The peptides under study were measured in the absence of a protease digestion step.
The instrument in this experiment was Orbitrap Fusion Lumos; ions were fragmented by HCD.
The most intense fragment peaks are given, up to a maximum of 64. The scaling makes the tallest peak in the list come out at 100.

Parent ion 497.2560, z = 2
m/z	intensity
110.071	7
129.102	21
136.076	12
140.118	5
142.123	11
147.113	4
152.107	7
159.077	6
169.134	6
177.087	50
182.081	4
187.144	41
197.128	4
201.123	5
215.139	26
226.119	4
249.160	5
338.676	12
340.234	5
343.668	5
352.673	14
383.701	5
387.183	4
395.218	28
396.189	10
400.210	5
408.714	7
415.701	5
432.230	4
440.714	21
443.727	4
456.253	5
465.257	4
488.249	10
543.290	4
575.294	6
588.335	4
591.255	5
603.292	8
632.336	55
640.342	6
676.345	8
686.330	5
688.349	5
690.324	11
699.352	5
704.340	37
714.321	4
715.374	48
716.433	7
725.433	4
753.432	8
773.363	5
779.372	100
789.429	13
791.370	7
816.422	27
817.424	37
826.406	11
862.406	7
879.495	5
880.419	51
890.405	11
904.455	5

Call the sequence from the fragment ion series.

With m/z 497.2560 and charge 2+, the precursor has a neutral mass of 992.497 Da.

y ladder (C-terminus first), start = water + proton (19.018):
y2 177.087: +158.069 = possibly A + S, or G + T (order not shown)
y(n) 632.336: +455.249 = unidentified residues
y(n) 779.372: +147.036 = M(+15.99)
y(n) 880.419: +101.047 = T
Last y -> MH+ (whole peptide): 113.09 = L/I

b series, N-terminal end first, starting from the mass of a proton (1.007):
b2 215.139: +214.132 = possibly L/I + T (order not shown)
b(n) 575.294: +360.155 = unidentified residues
b(n) 704.340: +129.046 = E
b(n) 817.424: +113.084 = L/I
b(n) 904.455: +87.031 = S
Last b -> MH+ - H2O (whole peptide): 71.04 = A

Given the precursor mass, the b ion at 575.294 and the y ion at 632.336 break bonds that are 213.12 apart: possibly G + R, or N + V (order not shown)

Sequence with mass gaps: LTM(ox)<213.12>ELSA. Leu and Ile weigh the same, so both are written L.

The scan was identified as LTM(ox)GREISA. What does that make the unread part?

213.12 Da is GR, whose residues add up to 213.123.
Whole peptide: calculated 992.496 Da, measured 992.497.

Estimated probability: 99%
Fragment matches: y2 at 177.087 | y6 at 632.336 | y7 at 779.372 | y8 at 880.419 | y8++ at 440.714 | b2 at 215.139 | b5 at 575.294 | b6 at 704.340 | b6++ at 352.673 | b7 at 817.424 | b8 at 904.455 | y2-H2O at 159.077 | y7-CH4SO at 715.374 | y8-CH4SO at 816.422 | y8-H2O at 862.406 | y8-CH4SO++ at 408.714 | b2-H2O at 197.128 | b6-CH4SO at 640.342 | b6-H2O at 686.330 | b6-H2O++ at 343.668 | b7-H2O++ at 400.210 | b8-H2O++ at 443.727 | a2 at 187.144 | a6 at 676.345 | a7 at 789.429 | precursor-CH4SO++ at 465.257 | precursor-H2O++ at 488.249 | internal-IS at 201.123